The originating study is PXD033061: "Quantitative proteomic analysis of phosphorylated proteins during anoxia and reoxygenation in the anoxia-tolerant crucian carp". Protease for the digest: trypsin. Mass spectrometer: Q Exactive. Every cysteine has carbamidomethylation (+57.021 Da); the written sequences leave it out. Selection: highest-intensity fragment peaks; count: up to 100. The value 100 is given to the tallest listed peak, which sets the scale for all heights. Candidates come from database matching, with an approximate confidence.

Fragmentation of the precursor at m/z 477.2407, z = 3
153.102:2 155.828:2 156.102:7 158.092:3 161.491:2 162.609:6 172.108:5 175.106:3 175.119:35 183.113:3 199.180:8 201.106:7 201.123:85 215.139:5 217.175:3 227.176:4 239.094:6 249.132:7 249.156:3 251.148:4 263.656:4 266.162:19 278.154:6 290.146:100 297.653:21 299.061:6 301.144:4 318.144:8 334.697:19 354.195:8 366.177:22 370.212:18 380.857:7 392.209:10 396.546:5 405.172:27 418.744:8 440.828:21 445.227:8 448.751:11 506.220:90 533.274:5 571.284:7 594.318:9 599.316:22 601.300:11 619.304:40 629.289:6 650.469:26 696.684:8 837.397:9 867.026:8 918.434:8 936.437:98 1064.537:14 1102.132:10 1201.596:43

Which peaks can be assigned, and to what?
y(1) +R (175.119); y(2) +D (290.146); y(3) +N(+0.98) (405.172); y(4) +T (506.220); y(5) +L (619.304); y(8) +PGY (936.437); y(9) +K (1064.537); y(10) +H (1201.596); y(10)²⁺ (601.300); b(3) +DIH (366.177); y(1)-NH3 (158.092); y(8)-H2O (918.434); a(2) (201.123); internal LT (215.139); internal IH (251.148); internal HK (266.162); internal PGY (318.144)

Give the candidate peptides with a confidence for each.
DIHKPGYLTN(+0.98)DR, secure